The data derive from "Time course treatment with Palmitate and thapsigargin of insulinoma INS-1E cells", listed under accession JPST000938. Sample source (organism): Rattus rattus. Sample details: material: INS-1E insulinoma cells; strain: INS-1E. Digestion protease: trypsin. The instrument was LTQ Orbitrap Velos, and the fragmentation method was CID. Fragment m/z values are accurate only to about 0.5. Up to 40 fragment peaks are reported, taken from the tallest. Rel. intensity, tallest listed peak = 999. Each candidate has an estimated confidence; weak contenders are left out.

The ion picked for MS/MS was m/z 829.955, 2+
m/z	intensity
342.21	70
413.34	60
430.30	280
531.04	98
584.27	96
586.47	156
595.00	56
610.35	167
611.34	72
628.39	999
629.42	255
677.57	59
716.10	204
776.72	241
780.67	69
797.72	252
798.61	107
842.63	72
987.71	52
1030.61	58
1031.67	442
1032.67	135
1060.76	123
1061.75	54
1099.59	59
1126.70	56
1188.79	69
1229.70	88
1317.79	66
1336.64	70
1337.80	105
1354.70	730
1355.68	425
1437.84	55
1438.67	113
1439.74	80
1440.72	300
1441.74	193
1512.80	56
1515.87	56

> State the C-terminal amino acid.
It is arginine (R).

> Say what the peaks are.
430.30 (y(4)), 628.39 (y(6)), 1060.76 (y(7)), 531.04 (y(7)^2+), 1188.79 (y(8)), 595.00 (y(8)^2+), 1317.79 (y(9)), 716.10 (y(10)^2+), 780.67 (y(11)^2+), 342.21 (b(3)), 1031.67 (b(6)), 1229.70 (b(8)), 413.34 (y(4)-NH3), 610.35 (y(6)-H2O), 629.42 (y(6) isotope), 1032.67 (b(6) isotope), 1061.75 (y(7) isotope)

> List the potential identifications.
[+42.0106]-GEIEQK[+304.2054]PTPASR
Assignment confidence: 99%